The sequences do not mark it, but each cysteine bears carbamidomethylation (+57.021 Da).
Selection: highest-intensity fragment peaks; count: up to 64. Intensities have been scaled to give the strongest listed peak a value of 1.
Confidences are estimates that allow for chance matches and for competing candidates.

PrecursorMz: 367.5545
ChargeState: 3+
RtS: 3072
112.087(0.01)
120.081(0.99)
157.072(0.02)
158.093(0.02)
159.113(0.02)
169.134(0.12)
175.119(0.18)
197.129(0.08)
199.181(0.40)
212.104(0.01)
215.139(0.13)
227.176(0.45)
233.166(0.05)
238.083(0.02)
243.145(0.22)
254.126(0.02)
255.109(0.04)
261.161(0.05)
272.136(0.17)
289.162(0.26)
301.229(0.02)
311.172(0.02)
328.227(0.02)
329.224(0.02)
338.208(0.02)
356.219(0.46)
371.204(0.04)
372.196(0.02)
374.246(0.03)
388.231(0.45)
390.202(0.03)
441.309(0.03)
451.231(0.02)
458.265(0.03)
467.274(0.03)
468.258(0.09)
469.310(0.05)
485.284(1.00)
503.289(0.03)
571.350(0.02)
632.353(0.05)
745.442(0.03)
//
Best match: LLELFPVNR
How sure: firm
Modified residues: none
Molecular formula: C52H85N13O13
Calculated monoisotopic mass: 1099.6390 Da
Intensity explained: 91%
Cleavages seen: 7 of 8
Protein's organism: Homo sapiens
Measured neutral mass: 1099.642 Da
Residues the ladder does not order: none
Annotated peaks:
Imm-R-NH3: 112.087
Imm-F: 120.081
y1-NH3: 158.093
internal PV-CO: 169.134
y1: 175.119
internal PV: 197.129
a2: 199.181
b2: 227.176
internal LF-CO: 233.166
y4++: 243.145
internal LF: 261.161
y2-NH3: 272.136
y2: 289.162
internal PVN: 311.172
a3: 328.227
b3-H2O: 338.208
b3: 356.219
y3-NH3: 371.204
y3: 388.231
internal ELF: 390.202
y4-H2O: 467.274
y4-NH3: 468.258
y4: 485.284
internal LELF: 503.289
y5: 632.353
y6: 745.442

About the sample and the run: The biological material was derived from Homo sapiens. The digestion used trypsin. Fragmentation | HCD.